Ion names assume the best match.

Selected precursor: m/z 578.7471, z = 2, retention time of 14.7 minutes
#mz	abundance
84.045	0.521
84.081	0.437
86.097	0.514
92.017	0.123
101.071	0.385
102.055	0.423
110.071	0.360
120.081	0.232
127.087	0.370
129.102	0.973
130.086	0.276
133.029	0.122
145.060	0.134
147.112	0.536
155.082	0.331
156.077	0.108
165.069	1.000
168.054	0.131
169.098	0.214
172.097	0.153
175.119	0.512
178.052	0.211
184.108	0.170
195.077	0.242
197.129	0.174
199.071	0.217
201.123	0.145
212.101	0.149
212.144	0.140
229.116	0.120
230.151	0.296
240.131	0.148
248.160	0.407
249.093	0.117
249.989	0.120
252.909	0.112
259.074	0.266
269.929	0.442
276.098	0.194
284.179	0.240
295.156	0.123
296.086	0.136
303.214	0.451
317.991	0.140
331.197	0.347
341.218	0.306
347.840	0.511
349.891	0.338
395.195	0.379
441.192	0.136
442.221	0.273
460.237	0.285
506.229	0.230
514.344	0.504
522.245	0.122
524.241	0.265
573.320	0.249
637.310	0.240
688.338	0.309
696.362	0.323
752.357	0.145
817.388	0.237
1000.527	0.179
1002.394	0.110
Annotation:
- 129.102: y_1-18
- 147.112: y_1
- 84.045: imm E-18
- 86.097: imm L/I
- 84.081: imm K-17
- 102.055: imm E
- 248.160: y_2
- 101.071: imm Q
- 395.195: y_3
- 331.197: y_3-64
- 230.151: y_2-18
- 460.237: y_4-64
- 130.086: y_1-17
- 259.074: b_2-17
- 524.241: y_4
- 573.320: y_5-64
- 637.310: y_5
- 817.388: y_7-64
- 506.229: y_4-18
- 276.098: b_2
- 212.101: b_2-64
- 752.357: y_6
- 441.192: y_7^2+
Peptide call: M[Oxidation]QEDIEM[Oxidation]TK - 0.99
Modifications: oxidation on M1 and oxidation on M7; Formula: C45H77N11O20S2; Monoisotopic mass: 1155.4788 Da; Matched intensity: 44%; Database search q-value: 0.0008; Observed mass: 1155.480 Da; Stretches of unproven order: M1-Q2

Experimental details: Sample source (organism): Mus musculus. Sample conditions: material: cerebral cortex; genotype: 14-3-3θ S232A knock-in; sex: male; time: 3 months of age; extract: anti-14-3-3θ immunoprecipitation. Protein cleavage by trypsin. Spectra were recorded on LTQ Orbitrap Velos using HCD fragmentation.